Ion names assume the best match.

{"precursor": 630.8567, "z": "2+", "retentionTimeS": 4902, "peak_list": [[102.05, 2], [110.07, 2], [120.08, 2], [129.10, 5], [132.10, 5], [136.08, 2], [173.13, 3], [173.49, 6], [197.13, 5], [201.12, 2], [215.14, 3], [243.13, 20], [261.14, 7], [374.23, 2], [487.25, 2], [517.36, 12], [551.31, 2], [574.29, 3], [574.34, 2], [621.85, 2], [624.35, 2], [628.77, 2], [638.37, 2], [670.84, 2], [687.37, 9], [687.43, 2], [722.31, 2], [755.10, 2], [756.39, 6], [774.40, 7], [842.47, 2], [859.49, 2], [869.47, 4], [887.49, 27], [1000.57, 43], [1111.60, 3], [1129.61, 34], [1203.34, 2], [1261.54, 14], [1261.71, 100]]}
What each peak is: 132.10 = y1 +L | 261.14 = y2 +E | 374.23 = y3 +L | 574.34 = y5 +SL | 687.43 = y6 +I | 487.25 = b5 | 574.29 = b6 +S | 687.37 = b7 +I | 774.40 = b8 +S | 887.49 = b9 +L | 1000.57 = b10 +L | 1129.61 = b11 +E | 243.13 = y2-H2O | 756.39 = b8-H2O | 869.47 = b9-H2O | 1111.60 = b11-H2O | 859.49 = a9 | 621.85 = precursor-H2O 2+ | 173.13 = internal SI-CO | 201.12 = internal SI | 102.05 = imm(E)
Assignment: KTGAESISLLEL
Posterior probability: 99%
Next best: none
Formula: C55H97N13O20 | Bond coverage: 7 of 11 | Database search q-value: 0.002 | Protein match: Double-strand-break repair protein rad21 homolog (RAD21, O60216) | Position in protein: 573-584 | Residues the ladder does not order: K1-E5

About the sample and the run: Species of origin: Homo sapiens. The peptides were measured without protease digestion. Instrument of acquisition: Orbitrap Fusion.